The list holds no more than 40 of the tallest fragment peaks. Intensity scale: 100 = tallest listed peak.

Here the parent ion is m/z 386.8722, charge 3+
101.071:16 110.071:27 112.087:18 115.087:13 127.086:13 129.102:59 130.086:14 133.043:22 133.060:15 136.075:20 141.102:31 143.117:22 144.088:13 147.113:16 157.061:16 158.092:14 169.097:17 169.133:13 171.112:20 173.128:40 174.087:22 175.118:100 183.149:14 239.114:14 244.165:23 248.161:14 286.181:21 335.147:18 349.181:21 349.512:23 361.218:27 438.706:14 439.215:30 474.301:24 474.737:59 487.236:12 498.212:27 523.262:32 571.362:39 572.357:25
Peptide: no confident match

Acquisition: Species listed for the study: Mycobacterium tuberculosis and Homo sapiens. Recorded for this sample: extract: FASP tryptic digest. Cleavage enzyme: trypsin. For these measurements the instrument was Q Exactive and fragmentation was done by HCD.